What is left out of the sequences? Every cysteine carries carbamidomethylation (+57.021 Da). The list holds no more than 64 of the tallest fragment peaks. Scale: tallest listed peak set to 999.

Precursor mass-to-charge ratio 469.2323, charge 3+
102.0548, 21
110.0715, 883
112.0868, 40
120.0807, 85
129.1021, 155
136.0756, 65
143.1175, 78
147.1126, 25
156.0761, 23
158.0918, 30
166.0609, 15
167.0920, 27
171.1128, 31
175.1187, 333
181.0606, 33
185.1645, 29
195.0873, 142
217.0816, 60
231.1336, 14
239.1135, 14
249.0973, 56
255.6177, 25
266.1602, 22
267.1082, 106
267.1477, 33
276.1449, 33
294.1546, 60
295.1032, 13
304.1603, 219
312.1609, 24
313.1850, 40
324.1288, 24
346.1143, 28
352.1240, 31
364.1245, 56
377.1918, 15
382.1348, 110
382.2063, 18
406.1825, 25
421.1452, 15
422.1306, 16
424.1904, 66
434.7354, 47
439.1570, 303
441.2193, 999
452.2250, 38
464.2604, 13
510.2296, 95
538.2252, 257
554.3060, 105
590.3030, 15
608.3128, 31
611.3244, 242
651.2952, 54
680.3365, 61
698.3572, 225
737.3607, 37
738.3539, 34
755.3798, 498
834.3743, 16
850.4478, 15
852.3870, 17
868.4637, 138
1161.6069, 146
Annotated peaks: y(1) = 175.1187 | y(2) = 304.1603 | y(3) = 441.2193 | y(4) = 554.3060 | y(5) = 611.3244 | y(6) = 698.3572 | y(7) = 755.3798 | y(8) = 868.4637 | y(8)++ = 434.7354 | y(11) = 1161.6069 | b(3) = 382.1348 | b(4) = 439.1570 | b(5) = 538.2252 | b(9) = 852.3870 | y(1)-NH3 = 158.0918 | y(3)-NH3 = 424.1904 | y(7)-H2O = 737.3607 | y(7)-NH3 = 738.3539 | y(8)-H2O = 850.4478 | b(3)-H2O = 364.1245 | b(4)-H2O = 421.1452 | b(9)-H2O = 834.3743 | a(2) = 217.0816 | a(5) = 510.2296 | int(IG-CO) = 143.1175 | int(HG-CO) = 167.0920 | int(IG) = 171.1128 | int(HG) = 195.0873 | int(EH-CO) = 239.1135 | int(EH-H2O) = 249.0973 | int(EH) = 267.1082 | int(HGV) = 294.1546 | int(EHG) = 324.1288 | imm. E = 102.0548 | imm. H = 110.0715 | imm. R-NH3 = 112.0868
Match: DEHGVIGSGIHER 99%
Molecular formula: C58H92N20O21
Theoretical neutral mass: 1404.6746 Da
Share of listed intensity explained: 85%
Bonds covered: 11 of 12
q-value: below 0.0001
Protein: Fluoroacetyl-CoA-specific thioesterase-like domain-containing protein (HMPREF9195_00681, A0AA87NR93)
Location: 100-112
Residues whose order the peaks leave open: D1-E2

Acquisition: Digestion enzyme: trypsin. The instrument used was Q Exactive.